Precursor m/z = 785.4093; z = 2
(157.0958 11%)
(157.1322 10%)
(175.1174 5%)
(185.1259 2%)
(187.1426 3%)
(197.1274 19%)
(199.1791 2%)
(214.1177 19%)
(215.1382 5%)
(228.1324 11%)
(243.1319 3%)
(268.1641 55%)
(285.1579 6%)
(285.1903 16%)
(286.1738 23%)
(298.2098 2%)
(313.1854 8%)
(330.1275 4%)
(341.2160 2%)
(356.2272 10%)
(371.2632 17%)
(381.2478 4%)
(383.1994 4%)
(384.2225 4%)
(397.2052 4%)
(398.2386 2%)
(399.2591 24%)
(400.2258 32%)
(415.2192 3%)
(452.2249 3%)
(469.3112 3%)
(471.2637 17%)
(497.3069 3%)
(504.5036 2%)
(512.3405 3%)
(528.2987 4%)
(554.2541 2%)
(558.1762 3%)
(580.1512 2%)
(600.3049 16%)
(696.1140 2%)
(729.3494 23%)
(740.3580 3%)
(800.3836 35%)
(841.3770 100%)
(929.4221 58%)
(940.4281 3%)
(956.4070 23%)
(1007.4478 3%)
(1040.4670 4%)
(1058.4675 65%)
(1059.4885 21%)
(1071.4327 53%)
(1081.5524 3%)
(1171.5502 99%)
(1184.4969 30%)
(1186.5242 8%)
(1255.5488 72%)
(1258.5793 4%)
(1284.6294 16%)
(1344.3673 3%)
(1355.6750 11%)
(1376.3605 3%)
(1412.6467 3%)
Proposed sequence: LTAIIEEAEEAPGAR (secure)
Mods: none | Error: -0.4 ppm | Explained intensity: 55% | Backbone bonds with an ion: 11 of 14 | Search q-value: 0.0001 | Organism: Homo sapiens | Precursor neutral mass: 1568.804 Da | Order not fixed by the main ion series: L1-T2, P12-A14
Explained peaks: 157.1322: internal-AI-CO, 175.1174: y1, 185.1259: internal-AI, 187.1426: a2, 197.1274: b2-H2O, 215.1382: b2, 243.1319: internal-IE, 268.1641: b3-H2O, 286.1738: b3, 298.2098: internal-AII, 330.1275: internal-EEA, 371.2632: a4, 381.2478: b4-H2O, 383.1994: y4-NH3, 399.2591: b4, 400.2258: y4, 471.2637: y5, 512.3405: b5, 600.3049: y6, 729.3494: y7, 800.3836: y8, 929.4221: y9, 1040.4670: y10-H2O, 1058.4675: y10, 1171.5502: y11, 1284.6294: y12, 1355.6750: y13

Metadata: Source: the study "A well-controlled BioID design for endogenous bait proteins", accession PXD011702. Species of origin: Homo sapiens. The sample: strain: HCT116; material: cells; treatment: doxorubicin and biotin; dose: doxorubicin 1 µM; biotin 50 µM; time: 24 h; medium: McCoy's 5A with dialyzed FBS; extract: streptavidin enrichment of biotinylated proteins. Digestion enzyme: trypsin. For these measurements the instrument was Q Exactive. Peaks come from MaxQuant's processed lists, in which most multiply charged fragments are given as 1+.